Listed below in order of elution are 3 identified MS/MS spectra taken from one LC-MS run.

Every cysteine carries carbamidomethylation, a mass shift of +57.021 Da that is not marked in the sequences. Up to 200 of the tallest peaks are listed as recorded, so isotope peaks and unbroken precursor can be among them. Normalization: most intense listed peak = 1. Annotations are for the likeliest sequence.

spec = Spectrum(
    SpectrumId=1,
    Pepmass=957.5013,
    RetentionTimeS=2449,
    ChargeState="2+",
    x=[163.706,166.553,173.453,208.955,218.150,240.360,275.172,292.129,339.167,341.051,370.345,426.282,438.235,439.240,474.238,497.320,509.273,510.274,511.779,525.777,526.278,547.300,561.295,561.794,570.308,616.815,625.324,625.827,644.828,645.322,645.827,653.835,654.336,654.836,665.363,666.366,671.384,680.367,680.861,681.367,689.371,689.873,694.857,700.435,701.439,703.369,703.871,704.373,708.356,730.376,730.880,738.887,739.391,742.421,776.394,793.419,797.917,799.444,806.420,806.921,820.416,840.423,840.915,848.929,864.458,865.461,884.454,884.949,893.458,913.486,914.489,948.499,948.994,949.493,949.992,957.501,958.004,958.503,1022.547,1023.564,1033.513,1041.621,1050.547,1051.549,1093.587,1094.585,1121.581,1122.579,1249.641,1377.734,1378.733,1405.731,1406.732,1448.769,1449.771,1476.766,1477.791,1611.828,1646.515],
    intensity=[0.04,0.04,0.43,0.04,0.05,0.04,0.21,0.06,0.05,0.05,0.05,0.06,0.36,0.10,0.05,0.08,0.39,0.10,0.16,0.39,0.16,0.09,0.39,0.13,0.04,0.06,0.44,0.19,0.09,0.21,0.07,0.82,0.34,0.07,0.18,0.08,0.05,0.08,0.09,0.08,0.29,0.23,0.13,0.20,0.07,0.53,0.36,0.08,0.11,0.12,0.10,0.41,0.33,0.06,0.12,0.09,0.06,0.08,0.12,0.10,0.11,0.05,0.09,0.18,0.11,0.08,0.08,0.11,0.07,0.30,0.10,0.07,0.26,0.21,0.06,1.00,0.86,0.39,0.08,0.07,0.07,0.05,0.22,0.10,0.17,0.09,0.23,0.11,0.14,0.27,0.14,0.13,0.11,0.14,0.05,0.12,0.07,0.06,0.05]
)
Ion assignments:
* 218.150 = y2 +AK
* 275.172 = y3 +G
* 438.235 = y4 +Y
* 509.273 = y5 +A
* 665.363 = y7 +GV
* 793.419 = y8 +Q
* 864.458 = y9 +A
* 426.282 = b4
* 497.320 = b5 +A
* 671.384 = b7 +SS
* 742.421 = b8 +A
* 799.444 = b9 +G
* 913.486 = b10 +N
* 1050.547 = b11 +H
* 525.777 = b11++
* 1121.581 = b12 +A
* 561.295 = b12++
* 1249.641 = b13 +Q
* 625.324 = b13++
* 653.835 = b14++ +G
* 1405.731 = b15 +V
* 703.369 = b15++
* 1476.766 = b16 +A
* 738.887 = b16++
* 820.416 = b17++ +Y
* 848.929 = b18++ +G
* 884.454 = b19++ +A
* 776.394 = y8-NH3
* 1033.513 = b11-NH3
* 616.815 = b13-NH3++
* 644.828 = b14-H2O++
* 645.322 = b14-NH3++
* 694.857 = b15-NH3++
* 730.376 = b16-NH3++
* 840.423 = b18-NH3++
* 1022.547 = a11
* 1093.587 = a12
* 1377.734 = a15
* 1448.769 = a16
* 948.499 = precursor-H2O++
* 948.994 = precursor-NH3++
* 957.501 = precursor++
* 292.129 = internal-AYG
* 439.240 = y4 isotope
* 510.274 = y5 isotope
* 526.278 = b11++ isotope
* 561.794 = b12++ isotope
* 625.827 = b13++ isotope
* 645.827 = b14-NH3++ isotope
* 654.336 = b14++ isotope
* 654.836 = b14++ 2nd isotope
* 666.366 = y7 isotope
* 703.871 = b15++ isotope
* 704.373 = b15++ 2nd isotope
* 730.880 = b16-NH3++ isotope
* 739.391 = b16++ isotope
* 865.461 = y9 isotope
* 884.949 = b19++ isotope
* 914.489 = b10 isotope
* 949.493 = precursor-NH3++ isotope
* 949.992 = precursor-NH3++ 2nd isotope
* 958.004 = precursor++ isotope
* 958.503 = precursor++ 2nd isotope
* 1051.549 = b11 isotope
* 1094.585 = a12 isotope
* 1122.579 = b12 isotope
* 1378.733 = a15 isotope
* 1406.732 = b15 isotope
* 1449.771 = a16 isotope
Peptide call: RGVIASSAGNHAQGVAYGAK - secure, 99%
Share of listed intensity explained: 82%
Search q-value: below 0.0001
Order taken from the database: R1-I4

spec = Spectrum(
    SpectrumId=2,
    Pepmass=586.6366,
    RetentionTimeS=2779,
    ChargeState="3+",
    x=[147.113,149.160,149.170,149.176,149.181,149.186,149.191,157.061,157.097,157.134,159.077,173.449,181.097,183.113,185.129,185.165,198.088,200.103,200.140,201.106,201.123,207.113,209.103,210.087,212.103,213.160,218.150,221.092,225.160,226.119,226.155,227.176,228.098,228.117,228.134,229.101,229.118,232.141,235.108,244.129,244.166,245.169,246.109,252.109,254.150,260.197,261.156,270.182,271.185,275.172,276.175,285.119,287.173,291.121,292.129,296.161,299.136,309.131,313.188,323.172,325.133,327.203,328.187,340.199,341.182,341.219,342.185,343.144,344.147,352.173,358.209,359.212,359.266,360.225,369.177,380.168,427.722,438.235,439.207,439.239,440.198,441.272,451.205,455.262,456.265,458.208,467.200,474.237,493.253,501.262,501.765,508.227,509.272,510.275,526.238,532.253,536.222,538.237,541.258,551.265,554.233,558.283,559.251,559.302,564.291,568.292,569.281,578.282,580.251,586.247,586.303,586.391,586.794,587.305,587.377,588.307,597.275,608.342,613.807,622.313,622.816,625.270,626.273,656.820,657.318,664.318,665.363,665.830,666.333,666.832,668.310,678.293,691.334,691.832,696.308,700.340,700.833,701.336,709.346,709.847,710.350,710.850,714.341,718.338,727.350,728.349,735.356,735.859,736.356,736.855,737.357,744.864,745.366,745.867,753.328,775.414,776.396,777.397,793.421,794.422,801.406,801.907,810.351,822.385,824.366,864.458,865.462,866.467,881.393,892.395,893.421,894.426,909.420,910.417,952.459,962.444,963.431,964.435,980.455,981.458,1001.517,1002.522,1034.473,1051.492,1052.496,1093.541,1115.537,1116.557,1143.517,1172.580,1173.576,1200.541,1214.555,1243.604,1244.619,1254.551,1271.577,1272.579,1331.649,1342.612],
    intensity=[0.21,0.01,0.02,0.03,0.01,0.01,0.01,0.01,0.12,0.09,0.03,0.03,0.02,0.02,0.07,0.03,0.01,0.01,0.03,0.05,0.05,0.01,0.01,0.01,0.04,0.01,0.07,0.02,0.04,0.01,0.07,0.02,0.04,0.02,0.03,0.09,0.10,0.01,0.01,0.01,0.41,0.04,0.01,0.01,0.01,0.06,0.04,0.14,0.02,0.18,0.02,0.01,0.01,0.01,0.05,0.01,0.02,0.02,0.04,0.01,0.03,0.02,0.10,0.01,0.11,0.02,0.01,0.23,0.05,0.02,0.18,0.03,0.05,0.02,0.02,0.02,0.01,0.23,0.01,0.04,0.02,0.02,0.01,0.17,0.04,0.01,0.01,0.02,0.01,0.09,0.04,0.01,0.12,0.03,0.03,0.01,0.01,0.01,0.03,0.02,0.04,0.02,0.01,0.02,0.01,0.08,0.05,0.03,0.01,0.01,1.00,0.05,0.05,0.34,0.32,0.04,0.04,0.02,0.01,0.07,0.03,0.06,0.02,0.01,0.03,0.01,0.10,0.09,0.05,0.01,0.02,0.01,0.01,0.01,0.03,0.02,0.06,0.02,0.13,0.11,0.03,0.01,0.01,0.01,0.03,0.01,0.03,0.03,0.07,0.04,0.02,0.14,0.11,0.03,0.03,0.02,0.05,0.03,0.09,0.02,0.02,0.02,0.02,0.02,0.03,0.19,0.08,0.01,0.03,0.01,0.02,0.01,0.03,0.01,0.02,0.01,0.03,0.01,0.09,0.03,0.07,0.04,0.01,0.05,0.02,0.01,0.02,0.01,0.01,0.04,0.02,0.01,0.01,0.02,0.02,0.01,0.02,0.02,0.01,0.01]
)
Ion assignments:
* 147.113 = y1 +K
* 218.150 = y2 +A
* 275.172 = y3 +G
* 438.235 = y4 +Y
* 509.272 = y5 +A
* 608.342 = y6 +V
* 665.363 = y7 +G
* 793.421 = y8 +Q
* 864.458 = y9 +A
* 1001.517 = y10 +H
* 501.262 = y10++
* 558.283 = y11++ +N
* 1172.580 = y12 +G
* 622.313 = y13++ +A
* 665.830 = y14++ +S
* 709.346 = y15++ +S
* 744.864 = y16++ +A
* 801.406 = y17++ +I
* 157.097 = b2 +GV
* 270.182 = b3 +I
* 341.219 = b4 +A
* 1093.541 = b12
* 200.140 = y2-H2O
* 201.123 = y2-NH3
* 296.161 = y6-NH3++
* 776.396 = y8-NH3
* 578.282 = y12-NH3++
* 656.820 = y14-H2O++
* 657.318 = y14-NH3++
* 700.340 = y15-H2O++
* 700.833 = y15-NH3++
* 735.859 = y16-H2O++
* 736.356 = y16-NH3++
* 474.237 = b11-H2O++
* 157.134 = internal-IA-CO
* 159.077 = internal-AS
* 185.129 = internal-IA
* 185.165 = internal-VI-CO
* 200.103 = internal-AQ
* 207.113 = internal-AY-CO
* 209.103 = internal-HA
* 213.160 = internal-VI
* 221.092 = internal-YG
* 228.098 = internal-ASS-H2O
* 228.134 = internal-GVA
* 235.108 = internal-AY
* 246.109 = internal-ASS
* 252.109 = internal-NH
* 292.129 = internal-AYG
* 309.131 = internal-GNH
* 380.168 = internal-AGNH
* 451.205 = internal-NHAQ
* 271.185 = b3 isotope
* 276.175 = y3 isotope
* 439.239 = y4 isotope
* 501.765 = y10++ isotope
* 510.275 = y5 isotope
* 622.816 = y13++ isotope
* 666.333 = y14++ isotope
* 666.832 = y14++ 2nd isotope
* 701.336 = y15-NH3++ isotope
* 709.847 = y15++ isotope
* 710.350 = y15++ 2nd isotope
* 710.850 = y15++ 3rd isotope
* 736.855 = y16-NH3++ isotope
* 737.357 = y16-NH3++ 2nd isotope
* 745.366 = y16++ isotope
* 745.867 = y16++ 2nd isotope
* 777.397 = y8-NH3 isotope
* 794.422 = y8 isotope
* 801.907 = y17++ isotope
* 865.462 = y9 isotope
* 866.467 = y9 2nd isotope
* 1002.522 = y10 isotope
* 1173.576 = y12 isotope
Peptide call: GVIASSAGNHAQGVAYGAK - secure, 99%
Share of listed intensity explained: 41%
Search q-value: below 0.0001
Order taken from the database: G1-V2

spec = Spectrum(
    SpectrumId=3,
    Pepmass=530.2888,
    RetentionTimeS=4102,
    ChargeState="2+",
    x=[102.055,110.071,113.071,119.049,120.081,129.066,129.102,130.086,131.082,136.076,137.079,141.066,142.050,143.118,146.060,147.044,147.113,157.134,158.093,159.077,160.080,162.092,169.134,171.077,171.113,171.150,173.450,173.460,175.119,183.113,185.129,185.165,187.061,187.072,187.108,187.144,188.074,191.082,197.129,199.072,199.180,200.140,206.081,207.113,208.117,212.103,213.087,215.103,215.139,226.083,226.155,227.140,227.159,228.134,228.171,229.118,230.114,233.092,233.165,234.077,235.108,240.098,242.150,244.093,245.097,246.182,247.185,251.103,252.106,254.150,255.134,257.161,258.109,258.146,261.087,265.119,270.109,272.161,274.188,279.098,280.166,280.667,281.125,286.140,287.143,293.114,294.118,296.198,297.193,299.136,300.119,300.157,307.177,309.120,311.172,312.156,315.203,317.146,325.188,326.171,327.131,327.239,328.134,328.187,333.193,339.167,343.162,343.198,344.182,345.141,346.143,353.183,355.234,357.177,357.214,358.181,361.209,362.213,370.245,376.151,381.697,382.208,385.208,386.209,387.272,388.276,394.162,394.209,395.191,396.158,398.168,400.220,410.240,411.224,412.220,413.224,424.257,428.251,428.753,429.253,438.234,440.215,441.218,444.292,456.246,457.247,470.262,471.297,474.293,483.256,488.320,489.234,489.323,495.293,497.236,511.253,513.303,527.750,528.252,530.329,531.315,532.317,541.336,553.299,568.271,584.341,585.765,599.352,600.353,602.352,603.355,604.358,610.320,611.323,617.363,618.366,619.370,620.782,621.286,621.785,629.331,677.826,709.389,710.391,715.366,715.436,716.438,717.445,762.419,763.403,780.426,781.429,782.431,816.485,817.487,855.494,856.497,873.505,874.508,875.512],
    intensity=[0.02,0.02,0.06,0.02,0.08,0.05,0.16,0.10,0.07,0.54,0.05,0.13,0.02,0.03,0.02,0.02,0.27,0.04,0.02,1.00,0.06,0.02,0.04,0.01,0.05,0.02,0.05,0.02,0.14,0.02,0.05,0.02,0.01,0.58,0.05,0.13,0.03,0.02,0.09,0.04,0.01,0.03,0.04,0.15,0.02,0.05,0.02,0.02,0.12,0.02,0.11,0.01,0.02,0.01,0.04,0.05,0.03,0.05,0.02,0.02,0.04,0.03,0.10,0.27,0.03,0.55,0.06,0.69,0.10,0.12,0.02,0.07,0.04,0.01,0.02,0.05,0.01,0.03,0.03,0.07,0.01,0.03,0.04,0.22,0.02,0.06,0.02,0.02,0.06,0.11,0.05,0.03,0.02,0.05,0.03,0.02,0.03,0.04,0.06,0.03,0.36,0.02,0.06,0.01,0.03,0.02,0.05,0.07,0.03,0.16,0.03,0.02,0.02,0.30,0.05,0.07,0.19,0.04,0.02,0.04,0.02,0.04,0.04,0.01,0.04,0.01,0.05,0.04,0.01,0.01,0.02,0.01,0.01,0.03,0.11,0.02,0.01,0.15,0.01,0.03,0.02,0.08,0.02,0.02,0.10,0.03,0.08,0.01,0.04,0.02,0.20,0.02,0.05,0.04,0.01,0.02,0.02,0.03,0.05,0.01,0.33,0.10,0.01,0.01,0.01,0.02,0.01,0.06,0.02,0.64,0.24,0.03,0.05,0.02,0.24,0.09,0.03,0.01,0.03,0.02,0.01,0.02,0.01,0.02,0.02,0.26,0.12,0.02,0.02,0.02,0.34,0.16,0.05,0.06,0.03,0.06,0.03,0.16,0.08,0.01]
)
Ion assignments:
* 147.113 = y1 +K
* 246.182 = y2 +V
* 361.209 = y3 +D
* 474.293 = y4 +L
* 602.352 = y6 +AG
* 715.436 = y7 +I
* 816.485 = y8 +T
* 873.505 = y9 +G
* 187.072 = b2 +DA
* 244.093 = b3 +G
* 345.141 = b4 +T
* 129.102 = y1-H2O
* 130.086 = y1-NH3
* 228.171 = y2-H2O
* 343.198 = y3-H2O
* 344.182 = y3-NH3
* 513.303 = y5-H2O
* 584.341 = y6-H2O
* 855.494 = y9-H2O
* 428.251 = y9-H2O++
* 226.083 = b3-H2O
* 327.131 = b4-H2O
* 440.215 = b5-H2O
* 511.253 = b6-H2O
* 568.271 = b7-H2O
* 159.077 = a2
* 317.146 = a4
* 129.066 = internal-AG
* 143.118 = internal-GL-CO
* 157.134 = internal-IA-CO
* 171.113 = internal-GL
* 185.129 = internal-IA
* 187.108 = internal-DV-CO
* 187.144 = internal-TI-CO
* 197.129 = internal-TI-H2O
* 212.103 = internal-AGT-H2O
* 215.103 = internal-DV
* 215.139 = internal-TI
* 229.118 = internal-LD
* 230.114 = internal-AGT
* 242.150 = internal-IAG
* 254.150 = internal-GTI-H2O
* 272.161 = internal-GTI
* 286.140 = internal-GLD
* 328.187 = internal-LDV
* 355.234 = internal-IAGL
* 357.177 = internal-AGLD
* 385.208 = internal-GLDV
* 160.080 = a2 isotope
* 188.074 = b2 isotope
* 245.097 = b3 isotope
* 247.185 = y2 isotope
* 287.143 = internal-GLD isotope
* 328.134 = b4-H2O isotope
* 346.143 = b4 isotope
* 358.181 = internal-AGLD isotope
* 362.213 = y3 isotope
* 386.209 = internal-GLDV isotope
* 428.753 = y9-H2O++ isotope
* 441.218 = b5-H2O isotope
* 603.355 = y6 isotope
* 604.358 = y6 2nd isotope
* 716.438 = y7 isotope
* 717.445 = y7 2nd isotope
* 817.487 = y8 isotope
* 856.497 = y9-H2O isotope
* 874.508 = y9 isotope
* 875.512 = y9 2nd isotope
Peptide call: DAGTIAGLDVK - secure, 99%
Share of listed intensity explained: 53%
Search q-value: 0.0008
Order taken from the database: D1-A2, A6-G7

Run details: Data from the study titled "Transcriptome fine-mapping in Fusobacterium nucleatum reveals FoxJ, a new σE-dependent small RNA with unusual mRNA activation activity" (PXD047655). Source organism: Fusobacterium nucleatum subsp. nucleatum ATCC 23726. Sample details: strain: ATCC 23726; material: cells; genome: NZ_CP028109.1. Digested with trypsin. The instrument in this experiment was Orbitrap Fusion; ions were fragmented by HCD.